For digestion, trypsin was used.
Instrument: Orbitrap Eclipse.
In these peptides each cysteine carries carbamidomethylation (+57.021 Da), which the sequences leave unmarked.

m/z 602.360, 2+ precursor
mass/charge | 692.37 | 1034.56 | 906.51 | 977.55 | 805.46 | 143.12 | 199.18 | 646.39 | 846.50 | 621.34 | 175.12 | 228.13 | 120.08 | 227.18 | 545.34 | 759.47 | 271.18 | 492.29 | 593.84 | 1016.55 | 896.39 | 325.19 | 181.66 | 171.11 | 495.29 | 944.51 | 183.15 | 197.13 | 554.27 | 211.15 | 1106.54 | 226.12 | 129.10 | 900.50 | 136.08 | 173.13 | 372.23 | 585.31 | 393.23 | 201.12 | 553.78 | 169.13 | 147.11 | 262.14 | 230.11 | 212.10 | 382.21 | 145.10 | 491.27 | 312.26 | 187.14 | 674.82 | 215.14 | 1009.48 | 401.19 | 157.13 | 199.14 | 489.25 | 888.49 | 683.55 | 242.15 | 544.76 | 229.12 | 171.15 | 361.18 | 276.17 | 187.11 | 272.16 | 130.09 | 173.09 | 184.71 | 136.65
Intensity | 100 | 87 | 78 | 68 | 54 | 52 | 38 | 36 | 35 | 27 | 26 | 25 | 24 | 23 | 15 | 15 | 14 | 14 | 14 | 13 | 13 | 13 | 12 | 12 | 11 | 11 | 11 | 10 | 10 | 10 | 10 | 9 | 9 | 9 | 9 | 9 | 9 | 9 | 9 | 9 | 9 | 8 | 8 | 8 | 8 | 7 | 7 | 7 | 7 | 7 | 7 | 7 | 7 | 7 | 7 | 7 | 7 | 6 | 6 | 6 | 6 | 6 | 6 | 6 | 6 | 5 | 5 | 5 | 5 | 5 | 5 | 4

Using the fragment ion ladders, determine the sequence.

The neutral mass is 1202.705 Da for the 2+ precursor at m/z 602.360.

The y series is read from the C-terminus and starts from water plus a proton (19.018):
y1 175.12: +156.10 = R
y ion 545.34: +370.22 = a gap that this step does not resolve
y ion 646.39: +101.05 = T
y ion 759.47: +113.08 = L/I
y ion 846.50: +87.03 = S
y ion 977.55: +131.05 = M
Gap from the last y ion to MH+: 226.16 = tentatively L/I + L/I

What the steps support is [226.16]MSLT[370.22]R; they leave the rest open. Mass does not tell L from I, so L stands for either.

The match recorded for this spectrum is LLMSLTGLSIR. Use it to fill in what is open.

226.16 = LL (calculated 226.168)
370.22 = GLSI (calculated 370.222)
The peptide's calculated mass is 1202.706 Da.

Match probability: 0.99
Ions assigned: 977.55 -> y9; 199.18 -> a2; 646.39 -> y6; 846.50 -> y8; 175.12 -> y1; 227.18 -> b2; 545.34 -> y5; 759.47 -> y7; 271.18 -> y2-NH3; 272.16 -> internal LTG
Another precursor seems to contribute: GIGATIAEVFAR (2+), giving 171.11 -> b2; 228.13 -> b3; 393.23 -> y3; 492.29 -> y4; 621.34 -> y5; 692.37 -> y6; 805.46 -> y7; 906.51 -> y8; 1034.56 -> y10